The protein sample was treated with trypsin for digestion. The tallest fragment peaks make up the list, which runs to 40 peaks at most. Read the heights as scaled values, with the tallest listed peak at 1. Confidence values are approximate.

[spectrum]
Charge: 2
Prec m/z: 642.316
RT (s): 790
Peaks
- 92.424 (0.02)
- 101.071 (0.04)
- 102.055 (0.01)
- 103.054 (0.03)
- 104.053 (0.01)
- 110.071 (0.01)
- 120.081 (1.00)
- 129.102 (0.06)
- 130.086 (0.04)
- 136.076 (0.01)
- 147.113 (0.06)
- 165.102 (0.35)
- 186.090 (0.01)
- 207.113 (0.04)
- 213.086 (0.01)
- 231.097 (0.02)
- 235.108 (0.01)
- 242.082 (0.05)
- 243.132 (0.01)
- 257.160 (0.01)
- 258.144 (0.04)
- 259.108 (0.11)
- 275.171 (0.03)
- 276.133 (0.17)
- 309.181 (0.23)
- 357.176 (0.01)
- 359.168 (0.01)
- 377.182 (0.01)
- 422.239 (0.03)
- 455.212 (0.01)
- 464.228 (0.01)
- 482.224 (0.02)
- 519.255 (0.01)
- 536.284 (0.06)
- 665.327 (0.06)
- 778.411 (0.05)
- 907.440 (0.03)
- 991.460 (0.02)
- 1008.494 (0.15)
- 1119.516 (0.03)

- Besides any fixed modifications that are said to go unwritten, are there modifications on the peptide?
  None to report.

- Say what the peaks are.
  y1 +K (147.113); y2 +Q (275.171); y3 +F (422.239); y4 +N (536.284); y5 +E (665.327); y6 +I (778.411); y7 +E (907.440); y8 +T (1008.494); b2 +FQ (276.133); b3 +T (377.182); y1-H2O (129.102); y1-NH3 (130.086); y2-H2O (257.160); y2-NH3 (258.144); y4-NH3 (519.255); b2-NH3 (259.108); b3-H2O (359.168); b8-H2O (991.460); b9-H2O (1119.516); internal TE-H2O (213.086); internal TE (231.097); internal EI (243.132); internal IEN (357.176); imm Q (101.071); imm E (102.055); imm F (120.081)

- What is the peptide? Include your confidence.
  * FQTEIENFQK (0.99)

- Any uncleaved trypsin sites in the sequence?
  Count: 0.

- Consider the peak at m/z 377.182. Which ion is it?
  The ion at m/z 377.182 is b3, corresponding to the first 3 residues (FQT), charge 1+.

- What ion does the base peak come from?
  The peak at m/z 120.081 is the ion imm F, which here means the immonium ion of phenylalanine.

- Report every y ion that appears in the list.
  y1, y2, y3, y4, y5, y6, y7 and y8.